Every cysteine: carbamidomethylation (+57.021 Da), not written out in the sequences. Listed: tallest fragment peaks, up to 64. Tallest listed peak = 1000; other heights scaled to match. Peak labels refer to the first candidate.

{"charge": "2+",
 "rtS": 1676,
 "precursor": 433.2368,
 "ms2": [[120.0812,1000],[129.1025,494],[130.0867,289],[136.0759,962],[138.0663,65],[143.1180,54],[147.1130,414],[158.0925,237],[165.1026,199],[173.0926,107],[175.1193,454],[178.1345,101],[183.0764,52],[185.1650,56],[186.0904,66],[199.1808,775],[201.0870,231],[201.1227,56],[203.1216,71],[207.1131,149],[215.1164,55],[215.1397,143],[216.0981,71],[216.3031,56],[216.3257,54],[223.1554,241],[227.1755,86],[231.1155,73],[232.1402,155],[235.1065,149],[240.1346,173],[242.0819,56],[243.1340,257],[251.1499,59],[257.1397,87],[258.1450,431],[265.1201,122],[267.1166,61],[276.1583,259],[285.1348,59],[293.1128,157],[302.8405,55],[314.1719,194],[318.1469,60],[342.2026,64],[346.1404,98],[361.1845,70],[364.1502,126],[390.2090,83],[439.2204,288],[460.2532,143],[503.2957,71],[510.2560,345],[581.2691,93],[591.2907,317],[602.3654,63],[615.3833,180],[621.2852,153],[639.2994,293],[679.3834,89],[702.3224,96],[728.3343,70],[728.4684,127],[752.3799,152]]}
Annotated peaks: 129.1025 [y1-18], 130.0867 [y1-17], 136.0759 [Y immonium], 147.1130 [y1], 199.1808 [a2], 227.1755 [b2], 258.1450 [y2-18], 276.1583 [y2], 314.1719 [int(LEA)], 346.1404 [int(EAY-18)], 364.1502 [int(EAY)], 439.2204 [y3], 510.2560 [y4], 621.2852 [y5-18], 639.2994 [y5], 752.3799 [y6]
Best candidate: LLEAYEK - 0.99
Mods: none | Chemical formula: C40H64N8O13 | Calculated monoisotopic mass: 864.4593 Da | Share of listed intensity explained: 45% | Neutral mass: 864.459 Da

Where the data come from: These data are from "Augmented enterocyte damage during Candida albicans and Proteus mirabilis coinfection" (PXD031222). Species in the dataset: Candida albicans and Proteus mirabilis HI4320. Sample conditions: strain: HI4320; medium: KBM cell culture medium; treatment: none (unconditioned medium); time: 5 h. Cleavage enzyme: trypsin. Data acquired on Q Exactive HF.